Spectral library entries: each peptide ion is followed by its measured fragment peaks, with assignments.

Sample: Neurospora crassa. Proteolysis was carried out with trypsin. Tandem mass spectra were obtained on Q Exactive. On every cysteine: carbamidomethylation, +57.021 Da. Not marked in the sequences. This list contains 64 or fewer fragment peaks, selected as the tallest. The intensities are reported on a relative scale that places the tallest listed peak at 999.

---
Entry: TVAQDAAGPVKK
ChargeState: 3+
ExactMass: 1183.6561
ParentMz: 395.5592
productMz: [101.072, 102.056, 110.065, 110.072, 115.087, 120.081, 124.039, 127.087, 128.107, 129.066, 129.103, 130.087, 136.076, 141.066, 143.118, 147.113, 152.034, 155.082, 158.092, 166.050, 166.062, 169.061, 169.134, 173.129, 175.119, 183.077, 186.088, 195.088, 197.129, 200.104, 201.124, 226.119, 226.156, 237.135, 244.166, 248.154, 254.150, 257.197, 266.162, 275.208, 285.134, 298.104, 315.130, 325.224, 370.557, 398.736, 400.227, 412.202, 412.267, 448.252, 471.328, 481.257, 482.273, 485.286, 528.350, 551.318, 559.341, 599.383, 609.350, 625.370, 670.424, 755.449, 756.471, 785.457]
y: [133, 35, 30, 632, 37, 268, 29, 72, 107, 110, 999, 215, 339, 42, 625, 223, 32, 95, 38, 27, 34, 83, 119, 820, 179, 145, 72, 66, 78, 142, 120, 82, 91, 34, 164, 36, 30, 68, 160, 193, 88, 85, 145, 28, 36, 27, 59, 28, 99, 28, 68, 64, 71, 39, 107, 27, 37, 99, 113, 33, 40, 87, 29, 177]
ion: ["Q immonium", null, null, null, null, null, null, null, null, null, "y1-H2O", "y1-NH3", null, null, null, "y1", null, null, null, null, null, null, null, "a2", null, null, null, null, null, "internal-AAG", "b2", "internal-AGP", null, null, "a3", null, "b3-H2O", "y2-H2O", null, "y2", null, null, "internal-AQD", "internal-PVK", null, null, null, null, null, "y9-H2O²⁺", "y4", null, null, null, "y5", null, null, "y6", null, null, "y7", null, null, "y8"]
Match confidence: confident, 99%

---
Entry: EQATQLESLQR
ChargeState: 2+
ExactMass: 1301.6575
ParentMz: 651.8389
productMz: [101.072, 102.056, 110.072, 115.087, 119.082, 120.081, 129.066, 129.103, 130.087, 136.076, 145.098, 147.077, 147.113, 158.093, 173.056, 173.093, 175.119, 195.076, 201.124, 215.139, 223.072, 229.119, 230.114, 240.098, 240.136, 241.082, 246.155, 258.109, 275.209, 283.142, 286.152, 288.083, 301.153, 303.177, 310.175, 311.136, 316.115, 338.182, 343.162, 371.120, 389.132, 394.172, 412.184, 416.259, 502.223, 503.297, 536.316, 632.337, 633.327, 634.313, 635.303, 641.358, 642.336, 703.392, 745.424, 802.467, 855.470, 856.443, 873.486, 915.553, 974.524, 975.509, 1031.490, 1045.565]
y: [209, 240, 532, 67, 68, 227, 604, 628, 95, 301, 69, 212, 258, 186, 208, 100, 964, 77, 204, 72, 73, 86, 123, 999, 71, 111, 71, 303, 223, 120, 71, 213, 88, 98, 91, 340, 64, 84, 195, 359, 194, 298, 208, 88, 81, 605, 309, 610, 331, 103, 73, 65, 85, 308, 758, 438, 92, 293, 461, 108, 619, 213, 72, 551]
ion: ["Q immonium", "a1", null, null, null, null, null, null, null, null, "internal-AT-CO", null, null, "y1-NH3", null, "internal-AT", "y1", null, "internal-SL", null, null, null, "a2", "b2-H2O", null, "b2-NH3", null, "b2", null, null, "y2-NH3", null, "a3", "y2", null, "b3-H2O", null, null, null, null, null, null, "b4-H2O", "y3", null, "y4", null, "y5", null, null, null, null, null, null, "y6", null, "y7-H2O", "y7-NH3", "y7", null, "y8", null, null, "y9"]
Match confidence: confident, 99%

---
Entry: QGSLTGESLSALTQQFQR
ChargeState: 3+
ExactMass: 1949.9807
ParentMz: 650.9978
productMz: [101.072, 102.055, 110.072, 112.088, 120.081, 129.067, 129.103, 130.087, 131.119, 133.044, 136.076, 143.118, 147.113, 155.082, 157.134, 158.093, 159.093, 169.135, 171.113, 173.093, 173.129, 175.120, 183.113, 183.150, 184.074, 185.093, 185.130, 185.166, 186.089, 187.145, 197.130, 199.181, 200.103, 201.088, 201.124, 211.145, 215.139, 227.176, 229.120, 242.150, 249.160, 256.094, 261.158, 270.147, 303.180, 312.180, 321.180, 341.184, 373.190, 396.225, 450.250, 452.216, 470.223, 535.344, 578.307, 655.306, 656.396, 689.344, 706.366, 742.339, 807.411, 920.499, 991.533, 1078.569]
y: [302, 206, 445, 93, 683, 110, 999, 198, 95, 268, 929, 217, 304, 95, 111, 147, 238, 95, 135, 208, 171, 688, 125, 189, 514, 111, 98, 188, 100, 566, 108, 332, 212, 164, 172, 166, 235, 130, 110, 161, 194, 100, 173, 109, 125, 119, 94, 144, 104, 133, 188, 289, 124, 105, 236, 109, 127, 104, 276, 116, 545, 252, 103, 182]
ion: ["a1", "E immonium", null, "R-NH3 immonium", "F immonium", null, null, null, null, null, null, null, null, null, null, "a2", null, null, null, null, null, "y1", null, null, null, null, null, null, "b2", null, null, null, null, null, null, null, null, null, null, null, null, "b3-NH3", null, null, "y2", null, null, null, null, null, "y3", null, "b5-NH3", null, "y4", "b7-H2O", null, "y5-NH3", "y5", "b8-H2O", "y6", "y7", "y8", "y9"]
Match confidence: confident, 99%